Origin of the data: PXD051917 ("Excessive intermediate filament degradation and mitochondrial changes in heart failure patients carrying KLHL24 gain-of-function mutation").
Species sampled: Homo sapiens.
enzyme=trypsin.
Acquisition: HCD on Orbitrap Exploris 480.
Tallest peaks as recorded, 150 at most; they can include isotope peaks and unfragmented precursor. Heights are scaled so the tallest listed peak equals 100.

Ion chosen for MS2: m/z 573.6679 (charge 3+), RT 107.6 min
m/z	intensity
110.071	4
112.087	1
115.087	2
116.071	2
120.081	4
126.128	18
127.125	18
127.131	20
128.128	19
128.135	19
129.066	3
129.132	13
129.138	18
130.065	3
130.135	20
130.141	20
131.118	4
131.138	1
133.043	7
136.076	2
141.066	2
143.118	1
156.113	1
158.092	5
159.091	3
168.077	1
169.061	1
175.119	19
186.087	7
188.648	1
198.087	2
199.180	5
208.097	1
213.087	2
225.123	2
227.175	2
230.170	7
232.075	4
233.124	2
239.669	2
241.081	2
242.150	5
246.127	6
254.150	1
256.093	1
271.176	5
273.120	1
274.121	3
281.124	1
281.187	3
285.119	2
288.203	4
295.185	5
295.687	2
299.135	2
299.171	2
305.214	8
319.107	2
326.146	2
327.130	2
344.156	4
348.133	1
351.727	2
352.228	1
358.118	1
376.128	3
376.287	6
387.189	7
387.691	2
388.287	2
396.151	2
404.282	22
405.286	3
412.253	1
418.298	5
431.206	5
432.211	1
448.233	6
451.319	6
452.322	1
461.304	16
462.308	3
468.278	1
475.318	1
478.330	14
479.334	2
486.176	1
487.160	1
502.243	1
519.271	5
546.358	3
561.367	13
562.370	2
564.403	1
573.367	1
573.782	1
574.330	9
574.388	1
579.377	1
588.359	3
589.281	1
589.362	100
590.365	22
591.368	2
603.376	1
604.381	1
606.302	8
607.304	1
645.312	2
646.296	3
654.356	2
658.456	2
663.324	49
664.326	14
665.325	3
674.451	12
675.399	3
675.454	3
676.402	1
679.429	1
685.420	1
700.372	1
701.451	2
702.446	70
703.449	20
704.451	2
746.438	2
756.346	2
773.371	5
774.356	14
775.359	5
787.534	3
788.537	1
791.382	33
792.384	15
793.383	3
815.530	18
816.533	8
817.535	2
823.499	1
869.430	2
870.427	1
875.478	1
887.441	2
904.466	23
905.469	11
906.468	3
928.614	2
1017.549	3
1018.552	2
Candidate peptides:
1) (+304.21)-VGQLLLQGSAC(+57.02)IR 0.99
Chemical formula: C68[13C]7H132N20[15N]2O21S; Calculated mass: 1717.9834 Da; Precursor error: -0.9 ppm; Source protein: Popeye domain-containing protein 2 (POPDC2, Q9HBU9); Precursor neutral mass: 1717.982 Da; Stretches of unproven order: none
Assigned peaks: immonium R-NH3 at 112.087, reporter at 126.128, reporter at 127.125, reporter at 127.131, reporter at 128.128, reporter at 128.135, reporter at 129.132, reporter at 129.138, reporter at 130.135, reporter at 130.141, reporter at 131.138, immonium C(cam) at 133.043, y1-NH3 at 158.092, y1 at 175.119, int. GQ at 186.087, int. LL-CO at 199.180, int. LL at 227.175, int. AC(+57.02) at 232.075, int. QL at 242.150, int. C(+57.02)I-CO at 246.127, y2-NH3 at 271.176, int. QGS at 273.120, int. C(+57.02)I at 274.121, y2 at 288.203, int. GQL at 299.171, whole tag at 305.214, int. SAC(+57.02) at 319.107, int. QGSA at 344.156, int. GSAC(+57.02) at 376.128, a1 at 376.287, y7-H2O++ at 387.189, y7-H2O++ M+1 at 387.691, b1 at 404.282, b1 M+1 at 405.286, int. GQLL at 412.253, y3-NH3 at 431.206, y3-NH3 M+1 at 432.211, y3 at 448.233, b2 at 461.304, b2 M+1 at 462.308, y4-NH3 at 502.243, y4 at 519.271, a3 at 561.367, a3 M+1 at 562.370, y5-NH3 at 589.281, b3 at 589.362, b3 M+1 at 590.365, b3 M+2 at 591.368, y5 at 606.302, y5 M+1 at 607.304, y6-H2O at 645.312, y6-NH3 at 646.296, y6 at 663.324, y6 M+1 at 664.326, y6 M+2 at 665.325, a4 at 674.451, a4 M+1 at 675.454, b4-NH3 at 685.420, b4 at 702.446, b4 M+1 at 703.449, b4 M+2 at 704.451, y7-H2O at 773.371, y7-NH3 at 774.356, y7-NH3 M+1 at 775.359, a5 at 787.534, a5 M+1 at 788.537, y7 at 791.382, y7 M+1 at 792.384, y7 M+2 at 793.383, b5 at 815.530, b5 M+1 at 816.533, b5 M+2 at 817.535, y8-NH3 at 887.441, y8 at 904.466, y8 M+1 at 905.469, y8 M+2 at 906.468, b6 at 928.614, y9 at 1017.549, y9 M+1 at 1018.552